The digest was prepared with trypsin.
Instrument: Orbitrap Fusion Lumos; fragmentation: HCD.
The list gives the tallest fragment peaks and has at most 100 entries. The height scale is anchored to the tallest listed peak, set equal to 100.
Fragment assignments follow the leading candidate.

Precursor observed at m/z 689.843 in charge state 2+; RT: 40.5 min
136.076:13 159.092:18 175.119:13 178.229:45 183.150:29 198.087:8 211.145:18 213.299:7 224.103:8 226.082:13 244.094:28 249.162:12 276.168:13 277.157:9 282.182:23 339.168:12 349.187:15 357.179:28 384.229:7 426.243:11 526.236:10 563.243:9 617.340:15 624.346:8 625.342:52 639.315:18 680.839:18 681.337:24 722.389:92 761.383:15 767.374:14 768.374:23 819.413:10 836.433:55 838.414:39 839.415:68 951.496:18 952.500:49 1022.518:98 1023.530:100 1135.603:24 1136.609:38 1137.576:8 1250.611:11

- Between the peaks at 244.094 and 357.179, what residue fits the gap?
  That is a gap of 113.085, so it matches leucine or isoleucine (L/I) (residue mass 113.084).

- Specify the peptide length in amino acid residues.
  Length: 11 residues.

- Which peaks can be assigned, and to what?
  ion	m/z
y1	175.119
y3	349.187
y5	625.342
y6	722.389
y7	836.433
y8	1022.518
y9	1135.603
y10	1250.611
b2	244.094
b3	357.179
y7-NH3	819.413
b2-H2O	226.082
b3-H2O	339.168
b4-NH3	526.236
precursor-H2O++	680.839
precursor-NH3++	681.337
internal YI-CO	249.162
internal YI	277.157
imm. Y	136.076
imm. W	159.092
y8 M+1	1023.530

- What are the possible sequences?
  QDIWNPYISSR
Confidence in the match: secure
Alternative assignments: none

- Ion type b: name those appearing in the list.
  b2 and b3.